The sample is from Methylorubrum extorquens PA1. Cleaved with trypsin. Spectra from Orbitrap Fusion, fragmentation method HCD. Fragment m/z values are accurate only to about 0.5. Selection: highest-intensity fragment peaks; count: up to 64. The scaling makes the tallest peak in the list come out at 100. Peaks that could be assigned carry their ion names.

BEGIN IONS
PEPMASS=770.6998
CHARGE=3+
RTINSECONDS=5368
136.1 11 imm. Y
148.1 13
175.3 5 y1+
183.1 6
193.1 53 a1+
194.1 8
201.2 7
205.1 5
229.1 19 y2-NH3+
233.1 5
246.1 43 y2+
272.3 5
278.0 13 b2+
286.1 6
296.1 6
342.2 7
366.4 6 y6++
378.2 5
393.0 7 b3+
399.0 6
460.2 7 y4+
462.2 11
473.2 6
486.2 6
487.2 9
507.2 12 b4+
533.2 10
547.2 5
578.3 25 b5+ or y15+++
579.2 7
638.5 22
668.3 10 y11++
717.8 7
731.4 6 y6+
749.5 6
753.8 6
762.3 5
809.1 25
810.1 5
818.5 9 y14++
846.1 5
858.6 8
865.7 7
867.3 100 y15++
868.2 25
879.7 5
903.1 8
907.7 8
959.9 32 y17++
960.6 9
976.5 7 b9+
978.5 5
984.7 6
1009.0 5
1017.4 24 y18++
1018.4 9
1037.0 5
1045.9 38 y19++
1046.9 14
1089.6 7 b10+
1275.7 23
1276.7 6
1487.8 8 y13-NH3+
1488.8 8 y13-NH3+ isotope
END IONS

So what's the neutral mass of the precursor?
2309.078 Da, from (m/z − 1.00728) × 3.

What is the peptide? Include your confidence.
[Carbamidomethyl]-YGDNAPMAVIEFVDRDVDAR
Probability: 90%